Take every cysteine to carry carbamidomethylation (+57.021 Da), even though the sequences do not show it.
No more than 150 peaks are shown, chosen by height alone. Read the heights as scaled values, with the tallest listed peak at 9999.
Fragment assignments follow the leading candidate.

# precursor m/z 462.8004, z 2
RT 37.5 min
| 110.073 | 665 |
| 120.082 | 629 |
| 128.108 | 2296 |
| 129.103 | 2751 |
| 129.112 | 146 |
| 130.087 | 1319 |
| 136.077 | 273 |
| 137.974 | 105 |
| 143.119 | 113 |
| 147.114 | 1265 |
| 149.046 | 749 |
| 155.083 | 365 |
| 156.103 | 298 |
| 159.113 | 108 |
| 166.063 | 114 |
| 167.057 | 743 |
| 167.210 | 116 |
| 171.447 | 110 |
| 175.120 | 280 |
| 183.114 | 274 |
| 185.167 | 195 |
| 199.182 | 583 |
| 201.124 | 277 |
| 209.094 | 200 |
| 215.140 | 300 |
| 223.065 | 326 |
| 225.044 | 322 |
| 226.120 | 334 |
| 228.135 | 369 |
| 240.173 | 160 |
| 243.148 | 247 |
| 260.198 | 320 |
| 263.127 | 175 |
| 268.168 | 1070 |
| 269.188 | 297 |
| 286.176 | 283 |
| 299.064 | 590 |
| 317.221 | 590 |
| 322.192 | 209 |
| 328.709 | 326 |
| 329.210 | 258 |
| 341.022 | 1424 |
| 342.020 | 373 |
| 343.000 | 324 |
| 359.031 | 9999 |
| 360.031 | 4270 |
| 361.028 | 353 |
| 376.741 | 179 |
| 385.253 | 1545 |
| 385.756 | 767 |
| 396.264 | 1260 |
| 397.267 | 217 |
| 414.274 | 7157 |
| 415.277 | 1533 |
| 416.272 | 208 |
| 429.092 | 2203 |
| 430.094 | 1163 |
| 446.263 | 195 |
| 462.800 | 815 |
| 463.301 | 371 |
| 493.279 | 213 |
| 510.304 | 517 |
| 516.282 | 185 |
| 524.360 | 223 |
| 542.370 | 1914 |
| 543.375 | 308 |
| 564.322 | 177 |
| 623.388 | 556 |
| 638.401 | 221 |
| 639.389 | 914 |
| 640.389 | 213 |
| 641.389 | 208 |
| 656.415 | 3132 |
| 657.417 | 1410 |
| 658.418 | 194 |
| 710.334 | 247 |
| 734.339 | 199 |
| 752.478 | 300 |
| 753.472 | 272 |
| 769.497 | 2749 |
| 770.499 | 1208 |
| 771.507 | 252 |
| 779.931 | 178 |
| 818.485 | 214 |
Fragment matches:
y1 +K: 147.11
y2 +L: 260.20
y3 +G: 317.22
y4 +P: 414.27
y5 +K: 542.37
y6 +N: 656.42
y6^2: 328.71
y7 +L: 769.50
y7^2: 385.25
b1 +[Acetyl]-L: 156.10
b2 +L: 269.19
y1-H2O: 129.10
y1-NH3: 130.09
y4-H2O: 396.26
y6-NH3: 639.39
y7-NH3: 752.48
y7-NH3^2: 376.74
a1: 128.11
p^2: 462.80
PG internal: 155.08
LN internal: 228.14
NK internal: 243.15
PGL internal: 268.17
a1 13C: 129.11
y6^2 13C: 329.21
y7^2 13C: 385.76
y4-H2O 13C: 397.27
y4 13C: 415.28
p^2 13C: 463.30
y5 13C: 543.38
y6-NH3 13C: 640.39
y6 13C: 657.42
y6 13C2: 658.42
y7 13C: 770.50
y7 13C2: 771.51
First choice: [Acetyl]-LLNKPGLK
Chance of being right: 50%
Competing matches: [Acetyl]-ILNKPGLK - 50%
Mass alone cannot separate the I and L versions.
Neutral mass: 923.586 Da

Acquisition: Sample origin: Homo sapiens. The proteins had been digested by trypsin. Fragmented using HCD.